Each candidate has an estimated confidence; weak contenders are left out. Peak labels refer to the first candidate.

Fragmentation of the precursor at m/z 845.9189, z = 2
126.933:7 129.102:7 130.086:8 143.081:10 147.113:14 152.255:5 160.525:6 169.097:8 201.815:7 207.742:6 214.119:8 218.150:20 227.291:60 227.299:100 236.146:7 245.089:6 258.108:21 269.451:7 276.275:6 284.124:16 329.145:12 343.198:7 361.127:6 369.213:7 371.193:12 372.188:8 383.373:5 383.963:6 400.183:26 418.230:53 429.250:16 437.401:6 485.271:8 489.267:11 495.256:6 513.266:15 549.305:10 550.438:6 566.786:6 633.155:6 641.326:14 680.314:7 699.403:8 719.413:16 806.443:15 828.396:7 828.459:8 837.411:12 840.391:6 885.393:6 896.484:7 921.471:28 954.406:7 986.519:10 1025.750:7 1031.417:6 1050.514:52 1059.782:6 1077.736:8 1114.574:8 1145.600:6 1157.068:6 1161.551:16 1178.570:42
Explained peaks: [(147.113, "y1"), (218.150, "y2"), (549.305, "y5"), (719.413, "y7"), (806.443, "y8"), (921.471, "y9"), (1050.514, "y10"), (1178.570, "y11"), (143.081, "b2"), (214.119, "b3"), (400.183, "b5"), (513.266, "b6"), (641.326, "b7"), (885.393, "b9"), (129.102, "y1-H2O"), (130.086, "y1-NH3"), (986.519, "y10-CH4SO"), (1114.574, "y11-CH4SO"), (1161.551, "y11-NH3"), (495.256, "b6-H2O"), (372.188, "a5"), (485.271, "a6"), (837.411, "parent-NH3(2+)"), (258.108, "internal AGE"), (329.145, "internal AAGE"), (371.193, "internal ELQ")]
Top candidate: AAAGELQEDSGLM[+15.9949]ALAK
Confidence: very high, 99%
Modifications: oxidation on M13
Molecular formula: C70H119N19O27S
Calculated monoisotopic mass: 1689.8244 Da
Matched intensity: 46%
Bond coverage: 11 of 16
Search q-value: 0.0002
Protein's organism: Homo sapiens
Precursor neutral mass: 1689.823 Da

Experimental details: organism=Homo sapiens. Carotid endarterectomy specimens from symptomatic and asymptomatic patients were dissected into the maximally diseased plaque zone and adjacent marginal zones. Extracellular vesicles were isolated from each region and profiled by label-free proteomics alongside a subset of intact tissues. The aim is to see how the plaque vesicle proteome differs by symptom status and tissue region. The peptides come from proteins digested with trypsin. Mass spectrometer Orbitrap Exploris 480, fragmentation HCD.